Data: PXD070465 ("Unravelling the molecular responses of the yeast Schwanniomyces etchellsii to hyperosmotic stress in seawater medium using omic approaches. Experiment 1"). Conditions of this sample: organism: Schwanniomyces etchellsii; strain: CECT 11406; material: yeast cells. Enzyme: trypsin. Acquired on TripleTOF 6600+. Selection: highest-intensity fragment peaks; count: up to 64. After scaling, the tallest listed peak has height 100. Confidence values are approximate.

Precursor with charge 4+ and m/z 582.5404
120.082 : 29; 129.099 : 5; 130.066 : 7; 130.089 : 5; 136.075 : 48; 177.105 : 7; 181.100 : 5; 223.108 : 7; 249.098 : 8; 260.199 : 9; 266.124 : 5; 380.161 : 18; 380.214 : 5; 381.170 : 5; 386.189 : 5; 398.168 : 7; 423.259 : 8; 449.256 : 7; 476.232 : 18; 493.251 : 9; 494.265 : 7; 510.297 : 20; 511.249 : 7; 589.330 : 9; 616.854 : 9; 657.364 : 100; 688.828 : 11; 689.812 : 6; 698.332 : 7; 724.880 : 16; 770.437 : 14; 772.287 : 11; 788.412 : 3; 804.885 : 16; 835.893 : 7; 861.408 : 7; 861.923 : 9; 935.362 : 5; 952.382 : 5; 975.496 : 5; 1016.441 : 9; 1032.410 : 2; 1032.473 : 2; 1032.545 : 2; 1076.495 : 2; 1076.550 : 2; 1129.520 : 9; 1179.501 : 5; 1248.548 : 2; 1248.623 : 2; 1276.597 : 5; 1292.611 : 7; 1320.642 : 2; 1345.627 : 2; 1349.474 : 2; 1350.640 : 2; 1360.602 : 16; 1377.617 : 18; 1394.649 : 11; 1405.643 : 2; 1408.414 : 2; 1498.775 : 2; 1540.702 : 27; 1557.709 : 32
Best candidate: QHIGGLNC[Carbamidomethyl]GRWDYIFSYIK (prob. 99%)
Chemical formula: C107H155N29O28S
Calculated monoisotopic mass: 2326.1317 Da
Precursor error: +0.3 ppm
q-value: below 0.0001
Precursor neutral mass: 2326.132 Da
Peak labels:
120.082 : 29 "imm F"; 129.099 : 5 "?"; 130.066 : 7 "?"; 130.089 : 5 "y1-NH3"; 136.075 : 48 "imm Y"; 177.105 : 7 "?"; 181.100 : 5 "b3-H2O²⁺"; 223.108 : 7 "?"; 249.098 : 8 "b2-NH3"; 260.199 : 9 "y2"; 266.124 : 5 "b2"; 380.161 : 18 "int. FSY-H2O"; 380.214 : 5 "?"; 381.170 : 5 "?"; 386.189 : 5 "?"; 398.168 : 7 "int. FSY"; 423.259 : 8 "y3"; 449.256 : 7 "?"; 476.232 : 18 "b5-NH3"; 493.251 : 9 "b5"; 494.265 : 7 "?"; 510.297 : 20 "y4"; 511.249 : 7 "?"; 589.330 : 9 "?"; 616.854 : 9 "?"; 657.364 : 100 "y5"; 688.828 : 11 "b12-H2O²⁺"; 689.812 : 6 "?"; 698.332 : 7 "?"; 724.880 : 16 "?"; 770.437 : 14 "y6"; 772.287 : 11 "?"; 788.412 : 3 "?"; 804.885 : 16 "?"; 835.893 : 7 "b14²⁺"; 861.408 : 7 "y13²⁺"; 861.923 : 9 "?"; 935.362 : 5 "?"; 952.382 : 5 "?"; 975.496 : 5 "?"; 1016.441 : 9 "?"; 1032.410 : 2 "?"; 1032.473 : 2 "?"; 1032.545 : 2 "?"; 1076.495 : 2 "b10-NH3"; 1076.550 : 2 "?"; 1129.520 : 9 "?"; 1179.501 : 5 "?"; 1248.548 : 2 "?"; 1248.623 : 2 "?"; 1276.597 : 5 "?"; 1292.611 : 7 "?"; 1320.642 : 2 "?"; 1345.627 : 2 "?"; 1349.474 : 2 "?"; 1350.640 : 2 "?"; 1360.602 : 16 "?"; 1377.617 : 18 "b12-NH3"; 1394.649 : 11 "b12"; 1405.643 : 2 "?"; 1408.414 : 2 "?"; 1498.775 : 2 "?"; 1540.702 : 27 "b13-NH3"; 1557.709 : 32 "b13"